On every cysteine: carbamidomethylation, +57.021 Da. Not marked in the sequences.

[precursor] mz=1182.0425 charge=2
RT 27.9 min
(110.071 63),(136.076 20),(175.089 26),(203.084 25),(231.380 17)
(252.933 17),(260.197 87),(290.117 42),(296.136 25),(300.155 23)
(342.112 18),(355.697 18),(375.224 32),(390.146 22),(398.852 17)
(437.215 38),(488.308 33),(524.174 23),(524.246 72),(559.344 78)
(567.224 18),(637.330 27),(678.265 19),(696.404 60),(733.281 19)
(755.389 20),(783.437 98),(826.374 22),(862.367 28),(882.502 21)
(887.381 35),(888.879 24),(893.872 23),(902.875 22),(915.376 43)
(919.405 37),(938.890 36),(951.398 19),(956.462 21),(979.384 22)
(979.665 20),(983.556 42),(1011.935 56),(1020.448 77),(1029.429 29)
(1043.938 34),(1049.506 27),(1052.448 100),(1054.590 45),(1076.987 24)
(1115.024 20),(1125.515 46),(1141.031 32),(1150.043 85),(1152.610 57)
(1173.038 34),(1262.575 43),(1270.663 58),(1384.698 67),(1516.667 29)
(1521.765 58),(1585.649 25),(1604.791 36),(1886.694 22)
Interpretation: AMSYNQM[Oxidation]HNSEATVSHALDIK
ID confidence: firm
Could also be: none found
Bond coverage: 15 of 20
Neutral mass: 2362.070 Da
Cleavage: one end was not made by the enzyme
Order not shown by the fragments: A1-M2, Y4-N5, Q6-M7, S10-E11, I20-K21
Fragment ions: 1052.45 b(19) 2+; 783.44 y(7); 260.20 y(2); 1150.04 parent-CH4SO 2+; 559.34 y(5); 1384.70 y(13); 110.07 immonium H; 696.40 y(6); 1270.66 y(12); 1521.77 y(14); 1054.59 y(10); 915.38 b(8)-CH4SO; 983.56 y(9); 290.12 b(3); 437.22 internal HALD; 1043.94 b(19)-NH3 2+; 1173.04 parent-H2O 2+; 488.31 y(4); 375.22 y(3); 175.09 a(2); 203.08 b(2); 296.14 internal SHA; 893.87 b(16)-H2O 2+; 300.16 internal ALD; 390.15 internal NQM[Oxidation]; 979.38 b(8); 902.88 b(16) 2+; 882.50 y(8); 136.08 immonium Y; 567.22 b(5)

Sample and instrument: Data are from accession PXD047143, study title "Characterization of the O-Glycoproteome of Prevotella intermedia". Species: Prevotella intermedia ATCC 25611 = DSM 20706. The sample: strain: ATCC 25611. The protein sample was treated with trypsin for digestion. Instrument used: Orbitrap Fusion Lumos.